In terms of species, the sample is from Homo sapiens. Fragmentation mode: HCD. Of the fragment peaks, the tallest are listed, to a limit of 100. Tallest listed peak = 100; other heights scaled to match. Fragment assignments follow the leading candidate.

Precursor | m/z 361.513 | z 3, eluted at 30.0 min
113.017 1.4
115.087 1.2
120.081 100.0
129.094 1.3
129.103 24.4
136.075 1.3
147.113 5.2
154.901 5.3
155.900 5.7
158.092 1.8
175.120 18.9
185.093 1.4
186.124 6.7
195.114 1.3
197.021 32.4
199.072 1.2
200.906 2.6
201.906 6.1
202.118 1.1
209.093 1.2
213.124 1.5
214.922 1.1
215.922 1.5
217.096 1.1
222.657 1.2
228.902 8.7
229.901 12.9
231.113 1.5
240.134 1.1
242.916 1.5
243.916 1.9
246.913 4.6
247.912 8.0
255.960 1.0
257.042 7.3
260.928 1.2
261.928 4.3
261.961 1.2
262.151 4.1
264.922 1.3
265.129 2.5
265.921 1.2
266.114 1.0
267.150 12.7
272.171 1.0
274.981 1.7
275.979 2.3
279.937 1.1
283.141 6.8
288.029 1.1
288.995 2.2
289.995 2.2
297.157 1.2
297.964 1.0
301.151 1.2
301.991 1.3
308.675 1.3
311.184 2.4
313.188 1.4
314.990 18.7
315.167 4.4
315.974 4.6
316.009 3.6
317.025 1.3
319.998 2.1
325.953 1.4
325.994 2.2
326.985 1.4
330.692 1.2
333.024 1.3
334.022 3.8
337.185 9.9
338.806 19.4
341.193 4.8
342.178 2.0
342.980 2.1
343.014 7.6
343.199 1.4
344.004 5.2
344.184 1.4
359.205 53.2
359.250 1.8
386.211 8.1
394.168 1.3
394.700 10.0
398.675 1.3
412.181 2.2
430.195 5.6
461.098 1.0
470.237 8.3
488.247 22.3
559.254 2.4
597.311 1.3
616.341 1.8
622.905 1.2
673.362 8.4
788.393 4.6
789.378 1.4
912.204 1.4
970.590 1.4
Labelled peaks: 120.08 imm F | 158.09 y1-17 | 175.12 y1 | 185.09 internal PS | 186.12 internal GK | 262.15 y2 | 267.15 a2 | 297.16 internal GKE-18 | 301.15 internal N[Deamidated]GK | 308.68 y5(2+) | 315.17 internal GKE | 337.19 y6(2+) | 341.19 y3-18 | 342.18 y3-17 | 359.21 y3 | 394.70 y7(2+) | 430.20 internal N[Deamidated]GKE | 470.24 y4-18 | 488.25 y4 | 616.34 y5 | 673.36 y6 | 788.39 y7
Candidate peptides:
* FFN[Deamidated]GKEPSR 99%
Chemical formula: C49H71N13O15
Monoisotopic mass: 1081.5193 Da
Cleavages seen: 7 of 8
Protein match: Endoplasmic reticulum chaperone BiP (HSPA5, P11021)
Protein's organism: Homo sapiens